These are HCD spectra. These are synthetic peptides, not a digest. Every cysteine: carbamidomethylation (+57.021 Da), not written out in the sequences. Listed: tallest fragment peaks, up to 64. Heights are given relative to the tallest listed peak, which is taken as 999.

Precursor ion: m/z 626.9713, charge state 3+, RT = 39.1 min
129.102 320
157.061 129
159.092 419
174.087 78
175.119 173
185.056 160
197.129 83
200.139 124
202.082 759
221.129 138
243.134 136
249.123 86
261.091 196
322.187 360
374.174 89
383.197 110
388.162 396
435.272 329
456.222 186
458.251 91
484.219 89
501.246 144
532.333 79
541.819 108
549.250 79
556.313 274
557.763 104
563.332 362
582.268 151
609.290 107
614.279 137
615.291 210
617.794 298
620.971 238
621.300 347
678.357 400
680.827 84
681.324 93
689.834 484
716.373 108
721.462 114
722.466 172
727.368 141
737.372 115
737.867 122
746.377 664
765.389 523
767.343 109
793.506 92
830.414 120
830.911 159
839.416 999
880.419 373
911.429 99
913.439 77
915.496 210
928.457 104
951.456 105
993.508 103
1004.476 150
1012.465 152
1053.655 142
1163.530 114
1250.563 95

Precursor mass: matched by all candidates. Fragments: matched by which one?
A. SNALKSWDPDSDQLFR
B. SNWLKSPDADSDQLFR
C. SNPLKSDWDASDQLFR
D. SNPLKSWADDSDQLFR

Answer: B
Ion types: b and y; matched: 11 for A, 21 for B, 12 for C and 11 for D.

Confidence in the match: 99%
Labelled peaks: 839.416 = y14++; 202.082 = b2+; 746.377 = y13++; 765.389 = y6+; 689.834 = y12++; 159.092 = imm. W; 678.357 = y5+; 388.162 = b3+; 880.419 = y7+; 563.332 = y4+; 322.187 = y2+; 621.300 = precursor-NH3+++; 435.272 = y3+; 620.971 = precursor-H2O+++; 456.222 = b8-NH3++; 175.119 = y1+; 185.056 = b2-NH3+; 830.911 = y14-H2O++ isotope; 582.268 = y10++; 501.246 = b4+; 737.867 = y13-NH3++; 830.414 = y14-H2O++; 737.372 = y13-H2O++; 1163.530 = y10+; 383.197 = y6++; 716.373 = b6+; 951.456 = y8+; 928.457 = b8+; 557.763 = b10++; 911.429 = b8-NH3+; 1250.563 = y11+; 681.324 = y12-NH3++; 484.219 = b4-NH3+; 680.827 = y12-H2O++; 549.250 = b10-NH3++; 174.087 = a2+